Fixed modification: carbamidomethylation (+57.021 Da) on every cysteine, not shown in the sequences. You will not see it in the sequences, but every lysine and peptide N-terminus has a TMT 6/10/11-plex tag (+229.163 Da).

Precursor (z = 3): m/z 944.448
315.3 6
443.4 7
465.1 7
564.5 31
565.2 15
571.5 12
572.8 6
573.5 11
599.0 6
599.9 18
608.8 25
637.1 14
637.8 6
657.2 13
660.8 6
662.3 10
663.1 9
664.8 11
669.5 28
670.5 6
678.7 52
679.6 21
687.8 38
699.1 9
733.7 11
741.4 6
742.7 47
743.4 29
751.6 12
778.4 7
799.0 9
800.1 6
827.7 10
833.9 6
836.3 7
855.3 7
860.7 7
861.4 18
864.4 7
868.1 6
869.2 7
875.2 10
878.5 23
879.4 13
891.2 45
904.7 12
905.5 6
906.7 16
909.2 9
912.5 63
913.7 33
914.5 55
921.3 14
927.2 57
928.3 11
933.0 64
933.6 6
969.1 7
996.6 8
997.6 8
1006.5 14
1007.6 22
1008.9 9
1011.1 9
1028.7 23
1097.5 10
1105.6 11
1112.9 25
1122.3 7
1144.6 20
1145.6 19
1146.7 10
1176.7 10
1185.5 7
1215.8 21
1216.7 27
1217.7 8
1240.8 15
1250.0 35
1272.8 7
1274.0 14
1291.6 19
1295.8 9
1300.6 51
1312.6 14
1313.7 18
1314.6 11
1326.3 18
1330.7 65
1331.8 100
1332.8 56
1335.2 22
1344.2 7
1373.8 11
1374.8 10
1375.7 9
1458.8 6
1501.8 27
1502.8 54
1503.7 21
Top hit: NVQQDNSEAGTQPQVQTDAQQTSQ (confidence 90%)
Mods: only the fixed ones | Share of listed intensity explained: 21% | Backbone bonds with an ion: 12 of 23 | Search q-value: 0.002 | From protein: Heat shock protein 105 kDa (HSPH1, Q92598) | Location: 530-553 | Precursor neutral mass: 2830.322 Da | Stretches of unproven order: N1-V2, Q4-E8, P13-Q14, T17-D18, A19-Q20, Q21-Q24
Peak assignments:
1330.7	y(12)
742.7	b(12)-H2O^2+
1501.8	b(12)
1216.7	y(11)-NH3
878.5	y(8)
1215.8	b(9)
1144.6	b(8)
861.4	y(8)-NH3
1006.5	y(9)
879.4	y(8) isotope
571.5	b(3)
751.6	b(12)^2+
904.7	b(15)-H2O^2+
1373.8	b(11)
1105.6	y(10)
1374.8	b(11) isotope
662.3	y(6)
1217.7	y(11)-NH3 isotope
864.4	b(14)^2+
1185.5	b(20)^2+
1122.3	y(21)-H2O^2+
443.4	b(2)
1272.8	b(10)
1458.8	y(13)

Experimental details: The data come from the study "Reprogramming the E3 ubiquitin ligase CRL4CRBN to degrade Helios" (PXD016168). The analysed material came from Homo sapiens. Conditions of this sample: run type: fraction series; strain: Jurkat; material: cells; health: T-cell acute lymphoblastic leukemia cell line; time: 4 hours; tmt channels: vehicle (DMSO) x3, ALV1 1 µM, ALV2 1 µM; fraction: 21. The digest was prepared with trypsin. The mass spectrometer used was Orbitrap Fusion Lumos, with CID as the fragmentation method. Fragment masses are of low resolution, good to about 0.5 m/z.